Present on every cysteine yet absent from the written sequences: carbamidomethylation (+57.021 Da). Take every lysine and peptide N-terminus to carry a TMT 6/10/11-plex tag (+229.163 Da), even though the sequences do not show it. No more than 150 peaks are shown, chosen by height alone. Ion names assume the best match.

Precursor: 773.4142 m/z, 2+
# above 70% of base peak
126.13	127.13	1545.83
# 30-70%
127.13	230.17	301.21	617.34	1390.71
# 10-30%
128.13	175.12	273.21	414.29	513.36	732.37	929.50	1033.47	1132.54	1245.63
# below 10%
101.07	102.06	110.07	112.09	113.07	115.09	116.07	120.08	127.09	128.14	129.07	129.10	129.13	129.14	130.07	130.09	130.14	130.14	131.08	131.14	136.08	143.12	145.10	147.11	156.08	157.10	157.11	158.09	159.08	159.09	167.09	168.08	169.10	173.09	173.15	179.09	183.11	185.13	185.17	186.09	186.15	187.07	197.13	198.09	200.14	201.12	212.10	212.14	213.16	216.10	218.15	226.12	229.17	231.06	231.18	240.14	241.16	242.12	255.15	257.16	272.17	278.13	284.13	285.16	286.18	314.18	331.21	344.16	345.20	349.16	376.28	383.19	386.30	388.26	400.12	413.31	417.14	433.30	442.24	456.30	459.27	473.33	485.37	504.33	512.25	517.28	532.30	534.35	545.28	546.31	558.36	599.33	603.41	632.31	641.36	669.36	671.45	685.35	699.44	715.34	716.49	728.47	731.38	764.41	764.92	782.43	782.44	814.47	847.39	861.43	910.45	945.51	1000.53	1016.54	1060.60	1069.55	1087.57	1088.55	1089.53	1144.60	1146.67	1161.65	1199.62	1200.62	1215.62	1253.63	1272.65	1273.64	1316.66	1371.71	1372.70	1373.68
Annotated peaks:
1545.83 → parent
126.13 → tag reporter
127.13 → tag reporter
127.13 → tag reporter
230.17 → cleaved tag
301.21 → b1
617.34 → y6
414.29 → b2
175.12 → y1
513.36 → b3
732.37 → y7
929.50 → b6
1132.54 → y10
273.21 → a1
128.13 → tag reporter
1033.47 → y9
1245.63 → y11
158.09 → y1-17
814.47 → b5
386.30 → a2
128.14 → tag reporter
129.10 → GV-28 internal
847.39 → y8
1000.53 → b7
129.13 → tag reporter
101.07 → Q immonium
159.09 → W immonium
699.44 → b4
112.09 → R-17 immonium
314.18 → y3-17
130.14 → tag reporter
417.14 → WDD internal
331.21 → y3
485.37 → a3
1272.65 → b10
257.16 → y2-17
764.41 → parent-18^2+
185.17 → IV-28 internal
131.14 → tag reporter
216.10 → SQ internal
129.14 → tag reporter
442.24 → y4-17
157.10 → GV internal
1087.57 → b8
546.31 → y5
459.27 → y4
285.16 → QGV internal
231.18 → cleaved tag iso1
1215.62 → b9
213.16 → IV internal
671.45 → a4
764.92 → parent-18^2+ iso1
159.08 → AS internal
130.14 → tag reporter
186.09 → QG internal
599.33 → y6-18
131.08 → AS-28 internal
715.34 → y7-17
1069.55 → b8-18
187.07 → DA internal
231.06 → DD internal
1273.64 → b10 iso1
198.09 → SQ-18 internal
344.16 → ASQG internal
157.11 → y1-18
1371.71 → b11
Ranked matches: {"AIVWDDASQGVR": 0.99}
Molecular formula: C65[13C]4H109N18[15N]O21
Monoisotopic mass: 1544.8150 Da
Backbone bonds with an ion: 11 of 11
Protein: Elongation factor G (fusA, A0A1K0ISR6)
Location: 190-201
Organism: Cupriavidus necator
Neutral mass: 1544.814 Da
Residues the ladder does not order: none

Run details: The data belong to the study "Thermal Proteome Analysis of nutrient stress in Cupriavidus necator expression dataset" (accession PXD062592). Organism of origin: Cupriavidus necator H16. Recorded for this sample: strain: H16; material: cells. Digested with trypsin. Measured on Q Exactive. These are deconvoluted peaks, so an ion of higher charge, the precursor included, can appear at its 1+ m/z.